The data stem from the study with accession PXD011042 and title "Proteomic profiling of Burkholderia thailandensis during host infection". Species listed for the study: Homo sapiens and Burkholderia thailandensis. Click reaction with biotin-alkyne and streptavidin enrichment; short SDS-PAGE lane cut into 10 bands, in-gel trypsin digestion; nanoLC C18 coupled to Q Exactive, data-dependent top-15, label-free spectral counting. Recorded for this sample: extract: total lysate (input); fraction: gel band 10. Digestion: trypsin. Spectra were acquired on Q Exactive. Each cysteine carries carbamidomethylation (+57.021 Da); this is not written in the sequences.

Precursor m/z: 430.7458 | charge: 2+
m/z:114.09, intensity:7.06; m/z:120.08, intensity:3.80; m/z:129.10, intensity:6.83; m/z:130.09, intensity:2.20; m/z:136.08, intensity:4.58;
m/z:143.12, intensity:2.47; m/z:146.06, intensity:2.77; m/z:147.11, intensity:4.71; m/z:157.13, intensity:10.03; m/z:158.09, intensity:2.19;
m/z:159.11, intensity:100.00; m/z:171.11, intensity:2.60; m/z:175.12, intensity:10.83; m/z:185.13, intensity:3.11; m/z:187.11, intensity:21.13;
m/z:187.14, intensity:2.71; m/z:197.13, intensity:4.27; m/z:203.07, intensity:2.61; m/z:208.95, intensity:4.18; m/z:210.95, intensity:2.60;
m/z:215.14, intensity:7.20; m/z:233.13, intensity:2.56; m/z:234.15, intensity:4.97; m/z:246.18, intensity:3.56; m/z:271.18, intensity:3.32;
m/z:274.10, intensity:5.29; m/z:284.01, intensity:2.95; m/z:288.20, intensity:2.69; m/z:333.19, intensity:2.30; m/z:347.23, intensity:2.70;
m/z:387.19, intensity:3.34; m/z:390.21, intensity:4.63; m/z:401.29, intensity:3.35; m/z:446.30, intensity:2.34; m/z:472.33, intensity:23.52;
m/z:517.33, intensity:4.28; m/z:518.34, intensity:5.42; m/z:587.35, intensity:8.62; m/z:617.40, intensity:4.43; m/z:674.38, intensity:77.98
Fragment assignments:
175.12	y1+
288.20	y2+
401.29	y3+
472.33	y4+
587.35	y5+
674.38	y6+
187.11	b2+
158.09	y1-NH3+
271.18	y2-NH3+
159.11	a2+
157.13	internal-AL-CO
185.13	internal-AL
203.07	internal-SD
274.10	internal-SDA
387.19	internal-SDAL
Hits:
#1 SVSDALLR (near certain)
Modifications: none
Theoretical neutral mass: 859.4763 Da
Intensity explained: 74%
Bonds covered: 6 of 7
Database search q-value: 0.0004
Source protein: HIT domain protein (C7S16_2921, A0AAW9CVR7)
Residues whose order the peaks leave open: S1-V2